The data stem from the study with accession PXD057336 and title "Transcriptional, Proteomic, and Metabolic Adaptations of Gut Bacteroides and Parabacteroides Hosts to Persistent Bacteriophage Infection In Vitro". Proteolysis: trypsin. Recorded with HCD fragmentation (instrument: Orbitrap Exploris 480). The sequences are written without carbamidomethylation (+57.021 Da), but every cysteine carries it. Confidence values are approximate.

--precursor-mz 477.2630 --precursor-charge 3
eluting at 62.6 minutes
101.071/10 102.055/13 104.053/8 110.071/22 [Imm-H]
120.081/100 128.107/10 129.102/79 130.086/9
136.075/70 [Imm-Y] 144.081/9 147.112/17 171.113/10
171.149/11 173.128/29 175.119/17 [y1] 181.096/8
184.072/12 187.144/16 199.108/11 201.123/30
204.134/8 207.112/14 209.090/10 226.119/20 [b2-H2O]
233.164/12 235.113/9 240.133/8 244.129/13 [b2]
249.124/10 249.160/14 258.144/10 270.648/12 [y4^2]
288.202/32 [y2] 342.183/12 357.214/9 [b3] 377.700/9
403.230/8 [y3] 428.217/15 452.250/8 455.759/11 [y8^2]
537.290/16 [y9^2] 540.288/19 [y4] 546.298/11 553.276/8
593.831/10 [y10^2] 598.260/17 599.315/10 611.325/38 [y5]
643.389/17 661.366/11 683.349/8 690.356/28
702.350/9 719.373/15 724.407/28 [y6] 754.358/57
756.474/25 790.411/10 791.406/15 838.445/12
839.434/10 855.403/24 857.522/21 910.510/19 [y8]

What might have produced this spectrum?
DKLYSVIAHDLR
ID confidence: confident, 99%

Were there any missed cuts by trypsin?
Cleavage did not occur after K2; the total is 1.